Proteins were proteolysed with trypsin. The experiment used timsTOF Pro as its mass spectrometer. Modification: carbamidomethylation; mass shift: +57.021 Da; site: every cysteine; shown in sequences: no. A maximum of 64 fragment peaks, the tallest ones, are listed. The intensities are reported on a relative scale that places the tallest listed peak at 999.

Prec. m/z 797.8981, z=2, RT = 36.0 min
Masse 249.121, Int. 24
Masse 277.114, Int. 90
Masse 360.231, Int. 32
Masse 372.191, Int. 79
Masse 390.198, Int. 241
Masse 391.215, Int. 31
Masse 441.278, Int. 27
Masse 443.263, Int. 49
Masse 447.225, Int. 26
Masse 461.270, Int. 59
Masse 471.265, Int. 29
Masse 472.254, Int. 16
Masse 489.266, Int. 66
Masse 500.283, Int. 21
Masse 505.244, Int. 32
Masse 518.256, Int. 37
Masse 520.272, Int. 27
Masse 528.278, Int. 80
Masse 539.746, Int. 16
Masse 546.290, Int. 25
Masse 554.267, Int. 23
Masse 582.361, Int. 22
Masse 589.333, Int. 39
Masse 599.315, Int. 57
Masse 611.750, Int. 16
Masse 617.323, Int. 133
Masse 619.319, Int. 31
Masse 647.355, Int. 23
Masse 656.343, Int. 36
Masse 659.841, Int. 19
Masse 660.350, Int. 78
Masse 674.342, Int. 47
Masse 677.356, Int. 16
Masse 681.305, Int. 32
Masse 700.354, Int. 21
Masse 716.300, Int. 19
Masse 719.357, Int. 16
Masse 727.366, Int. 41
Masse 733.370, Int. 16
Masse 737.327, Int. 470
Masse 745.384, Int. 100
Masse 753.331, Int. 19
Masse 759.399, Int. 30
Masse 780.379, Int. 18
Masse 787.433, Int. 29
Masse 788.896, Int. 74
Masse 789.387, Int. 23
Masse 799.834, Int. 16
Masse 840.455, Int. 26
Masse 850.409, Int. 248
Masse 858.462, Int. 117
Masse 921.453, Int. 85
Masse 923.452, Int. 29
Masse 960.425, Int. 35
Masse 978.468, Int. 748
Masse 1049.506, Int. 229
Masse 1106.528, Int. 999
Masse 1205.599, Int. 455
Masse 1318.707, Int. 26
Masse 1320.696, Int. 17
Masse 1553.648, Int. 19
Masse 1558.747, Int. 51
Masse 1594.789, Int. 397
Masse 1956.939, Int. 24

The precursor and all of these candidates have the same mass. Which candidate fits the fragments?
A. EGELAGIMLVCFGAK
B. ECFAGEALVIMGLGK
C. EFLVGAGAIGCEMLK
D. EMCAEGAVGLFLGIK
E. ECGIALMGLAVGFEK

C, namely EFLVGAGAIGCEMLK. Matched b and y ions stand at 1 for A, 1 for B, 18 for C, 1 for D and 1 for E.

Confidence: 99%
Ion assignments:
- 249.121: a(2)
- 277.114: b(2)
- 372.191: b(3)-18
- 390.198: b(3)
- 461.270: a(4)
- 471.265: b(4)-18
- 489.266: b(4)
- 520.272: y(4)
- 528.278: b(5)-18
- 546.290: b(5)
- 589.333: a(6)
- 599.315: b(6)-18
- 617.323: b(6)
- 656.343: b(7)-18
- 659.841: y(13)^2+
- 674.342: b(7)
- 727.366: b(8)-18
- 733.370: y(14)^2+
- 737.327: y(6)
- 745.384: b(8)
- 788.896: p-18^2+
- 789.387: p-17^2+
- 840.455: b(9)-18
- 850.409: y(7)
- 858.462: b(9)
- 921.453: y(8)
- 978.468: y(9)
- 1049.506: y(10)
- 1106.528: y(11)
- 1205.599: y(12)
- 1594.789: p